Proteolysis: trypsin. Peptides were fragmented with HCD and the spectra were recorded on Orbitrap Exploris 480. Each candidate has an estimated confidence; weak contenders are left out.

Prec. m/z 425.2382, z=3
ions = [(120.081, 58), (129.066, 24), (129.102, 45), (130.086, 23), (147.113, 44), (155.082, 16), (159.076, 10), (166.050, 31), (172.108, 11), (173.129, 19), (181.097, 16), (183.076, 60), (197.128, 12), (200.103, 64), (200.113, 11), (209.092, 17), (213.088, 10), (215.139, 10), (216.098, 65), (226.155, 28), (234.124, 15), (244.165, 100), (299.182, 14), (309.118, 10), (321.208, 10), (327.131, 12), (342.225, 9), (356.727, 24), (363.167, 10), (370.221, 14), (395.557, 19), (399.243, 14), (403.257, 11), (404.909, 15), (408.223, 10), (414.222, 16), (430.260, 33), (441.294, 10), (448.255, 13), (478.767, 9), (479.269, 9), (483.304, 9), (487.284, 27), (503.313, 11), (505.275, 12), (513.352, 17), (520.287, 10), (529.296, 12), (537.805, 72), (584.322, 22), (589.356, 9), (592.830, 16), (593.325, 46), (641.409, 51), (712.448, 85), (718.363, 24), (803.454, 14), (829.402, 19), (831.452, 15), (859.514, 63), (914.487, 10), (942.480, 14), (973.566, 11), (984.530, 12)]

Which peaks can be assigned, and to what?
y1 (147.113), y2 (244.165), y4 (513.352), y5 (641.409), y5++ (321.208), y6 (712.448), y6++ (356.727), y7 (859.514), y7++ (430.260), y8 (973.566), y8++ (487.284), y9++ (537.805), b2 (200.103), y1-H2O (129.102), y1-NH3 (130.086), y2-H2O (226.155), y8-NH3++ (478.767), y9-NH3++ (529.296), y10-H2O++ (592.830), y10-NH3++ (593.325), b2-NH3 (183.076), a2 (172.108), int. TN (216.098), int. TNF (363.167), immonium F (120.081), y8-NH3++ M+1 (479.269)

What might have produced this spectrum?
AQTNFAQRIPK
Probability correct: 0.99
Other possibilities: none in contention

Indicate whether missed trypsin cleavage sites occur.
Cleavage did not occur after R8; the total is 1.

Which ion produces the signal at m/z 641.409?
m/z 641.409 is labelled y5, which refers to the last 5 residues (QRIPK), charge 1+.